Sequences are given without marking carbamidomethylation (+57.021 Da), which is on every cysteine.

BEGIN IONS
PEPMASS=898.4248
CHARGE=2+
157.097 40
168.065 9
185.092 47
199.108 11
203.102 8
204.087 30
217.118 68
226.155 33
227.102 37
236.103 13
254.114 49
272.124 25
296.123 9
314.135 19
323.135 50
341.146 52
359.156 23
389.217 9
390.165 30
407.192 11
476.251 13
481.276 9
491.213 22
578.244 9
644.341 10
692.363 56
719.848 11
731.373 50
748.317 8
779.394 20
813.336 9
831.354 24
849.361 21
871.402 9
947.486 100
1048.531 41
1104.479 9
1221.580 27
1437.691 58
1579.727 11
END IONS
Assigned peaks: 217.118 y(2) | 692.363 y(6) | 779.394 y(7) | 947.486 y(9) | 1048.531 y(10) | 1437.691 y(13) | 185.092 b(2) | 272.124 b(3) | 359.156 b(4) | 748.317 b(7) | 849.361 b(8) | 1104.479 b(11) | 1579.727 b(15) | 199.108 y(2)-H2O | 254.114 b(3)-H2O | 341.146 b(4)-H2O | 831.354 b(8)-H2O | 157.097 a(2) | 226.155 PK internal | 227.102 PE internal | 296.123 SPE-H2O internal | 314.135 SPE internal | 389.217 PKY internal | 390.165 PEY internal | 476.251 SPKY internal | 481.276 PASPK internal | 491.213 PEYT internal | 644.341 PASPKY internal
Peptide matches:
* SPSSPEYTPASPKYSPT: very high
PTMs: none
Calculated mass: 1794.8312 Da
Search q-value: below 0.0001
Protein match: DNA-directed RNA polymerase II subunit RPB1 (Polr2a, P08775)
Protein positions: 1847-1863
Organism: Mus musculus
Order not fixed by the main ion series: S1-P2, P5-Y7, P9-A10, P12-S15, P16-T17

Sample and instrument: Proteolytic digestion was not part of the sample preparation. Instrument used: Q Exactive.